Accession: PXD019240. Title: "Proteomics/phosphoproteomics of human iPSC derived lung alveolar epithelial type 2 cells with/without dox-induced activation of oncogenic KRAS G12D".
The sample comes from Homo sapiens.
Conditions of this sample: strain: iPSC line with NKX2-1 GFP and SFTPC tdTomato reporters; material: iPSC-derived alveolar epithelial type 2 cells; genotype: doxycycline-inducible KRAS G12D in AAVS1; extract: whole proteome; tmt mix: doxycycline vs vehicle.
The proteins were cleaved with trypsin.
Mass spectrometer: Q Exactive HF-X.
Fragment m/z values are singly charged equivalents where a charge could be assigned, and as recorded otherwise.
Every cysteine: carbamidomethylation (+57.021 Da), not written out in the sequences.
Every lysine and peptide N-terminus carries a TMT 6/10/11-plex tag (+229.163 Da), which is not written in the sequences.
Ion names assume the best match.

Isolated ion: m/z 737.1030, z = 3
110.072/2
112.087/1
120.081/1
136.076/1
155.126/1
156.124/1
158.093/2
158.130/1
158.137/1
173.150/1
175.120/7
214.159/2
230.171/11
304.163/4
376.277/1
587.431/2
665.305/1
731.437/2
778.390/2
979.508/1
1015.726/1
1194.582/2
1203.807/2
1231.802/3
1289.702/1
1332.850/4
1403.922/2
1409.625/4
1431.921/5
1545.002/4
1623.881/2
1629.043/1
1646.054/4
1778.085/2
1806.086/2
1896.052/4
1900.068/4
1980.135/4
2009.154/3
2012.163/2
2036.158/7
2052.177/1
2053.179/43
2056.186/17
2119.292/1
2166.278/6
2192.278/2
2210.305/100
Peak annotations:
m/z 112.087: Imm-R-NH3
m/z 158.093: y1-NH3
m/z 175.120: y1
m/z 230.171: whole tag
m/z 587.431: b1
m/z 665.305: y6
m/z 731.437: precursor-NH3+++
m/z 778.390: y7
m/z 1015.726: b3
m/z 1194.582: y11
m/z 1203.807: a5
m/z 1231.802: b5
m/z 1332.850: b6
m/z 1403.922: a7
m/z 1431.921: b7
m/z 1545.002: b8
m/z 1646.054: b9
m/z 1778.085: a10
m/z 1806.086: b10
Interpretation: KAKSETVLTCATGR, 90%
PTMs: only the fixed ones
Chemical formula: C86[13C]12H172N23[15N]3O28S
Calculated mass: 2208.2869 Da
Backbone bonds with an ion: 9 of 13
Source protein: Integrin alpha-3 (ITGA3, P26006)
Species: Homo sapiens
Neutral mass: 2208.287 Da